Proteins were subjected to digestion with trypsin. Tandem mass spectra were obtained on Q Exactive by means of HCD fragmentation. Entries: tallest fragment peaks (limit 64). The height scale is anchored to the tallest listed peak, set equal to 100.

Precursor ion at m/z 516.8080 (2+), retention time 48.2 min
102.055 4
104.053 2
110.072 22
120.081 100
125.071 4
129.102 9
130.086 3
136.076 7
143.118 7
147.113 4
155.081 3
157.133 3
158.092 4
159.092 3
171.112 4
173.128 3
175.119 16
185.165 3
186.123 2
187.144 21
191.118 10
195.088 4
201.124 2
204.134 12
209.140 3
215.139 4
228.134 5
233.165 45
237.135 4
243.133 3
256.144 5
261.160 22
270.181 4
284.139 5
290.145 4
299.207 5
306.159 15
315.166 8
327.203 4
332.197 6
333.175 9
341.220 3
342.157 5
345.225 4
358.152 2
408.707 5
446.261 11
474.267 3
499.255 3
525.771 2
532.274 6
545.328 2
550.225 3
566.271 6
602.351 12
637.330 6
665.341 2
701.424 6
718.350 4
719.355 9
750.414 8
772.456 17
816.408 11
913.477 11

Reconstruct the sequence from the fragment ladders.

With a charge of 2+, the precursor at m/z 516.8080 amounts to 1031.601 Da as a neutral molecule.

y ladder (C-terminus first), start = water + proton (19.018):
y1 147.113: +128.095 = K
y2 204.134: +57.021 = G
y3 333.175: +129.041 = E
y4 446.261: +113.086 = L/I
y5 545.328: +99.067 = V
y6 602.351: +57.023 = G
y7 701.424: +99.073 = V
y8 772.456: +71.032 = A
The whole peptide (MH+) lies 260.15 above the last y ion, matching a gap that fits F + L/I (order open)

b ladder as read from the N-terminus, with a proton (1.007) as the base:
b2 261.160: +260.153 = a gap that fits F + L/I (order open)
b3 332.197: +71.037 = A

Partial sequence: [260.153]AVGVLEGK. L = Leu or Ile.

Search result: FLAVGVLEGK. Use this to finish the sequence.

260.153 = FL (calculated 260.152)
Calculated mass 1031.602 Da; observed 1031.601 Da.

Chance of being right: 99%
Peak assignments:
| m/z | ion |
|---|---|
| 102.06 | Imm-E |
| 120.08 | Imm-F |
| 129.10 | y1-H2O |
| 130.09 | y1-NH3 |
| 143.12 | int AV-CO |
| 147.11 | y1 |
| 171.11 | int AV |
| 186.12 | y2-H2O |
| 204.13 | y2 |
| 215.14 | int LE-CO |
| 228.13 | int AVG |
| 233.17 | a2 |
| 243.13 | int LE |
| 261.16 | b2 |
| 270.18 | int GVL |
| 315.17 | y3-H2O |
| 327.20 | int AVGV |
| 332.20 | b3 |
| 333.18 | y3 |
| 341.22 | int LAVG |
| 446.26 | y4 |
| 545.33 | y5 |
| 602.35 | y6 |
| 701.42 | y7 |
| 772.46 | y8 |